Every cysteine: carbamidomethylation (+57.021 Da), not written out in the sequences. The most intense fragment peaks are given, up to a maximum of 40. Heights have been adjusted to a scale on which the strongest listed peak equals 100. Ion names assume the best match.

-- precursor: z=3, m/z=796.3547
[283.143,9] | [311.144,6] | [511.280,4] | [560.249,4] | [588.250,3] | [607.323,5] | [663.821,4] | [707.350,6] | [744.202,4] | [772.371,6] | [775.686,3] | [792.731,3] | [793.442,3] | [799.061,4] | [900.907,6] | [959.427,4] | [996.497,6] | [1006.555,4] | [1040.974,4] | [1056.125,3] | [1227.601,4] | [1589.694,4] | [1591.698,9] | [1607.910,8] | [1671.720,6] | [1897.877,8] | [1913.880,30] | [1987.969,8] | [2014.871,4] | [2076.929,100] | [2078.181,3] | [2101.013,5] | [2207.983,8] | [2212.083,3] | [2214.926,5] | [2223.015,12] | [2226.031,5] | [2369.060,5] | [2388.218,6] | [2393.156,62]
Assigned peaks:
y5	607.323
y10	1227.601
y11 2+	663.821
y12 2+	707.350
y16	1913.880
y17	2076.929
b2	311.144
b4	588.250
a2	283.143
What it could be:
  YFYNQEESVRFDSDVGEFR	90%
Chemical formula: C107H147N27O36
Precursor error: -3.3 ppm
Explained intensity: 43%
Precursor neutral mass: 2386.042 Da
Stretches of unproven order: Y1-F2, Q5-E7, R10-D14, V15-R19

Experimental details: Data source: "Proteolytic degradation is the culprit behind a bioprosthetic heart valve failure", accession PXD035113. Sample source (organism): Homo sapiens. Protease for the digest: trypsin. Source instrument: maXis.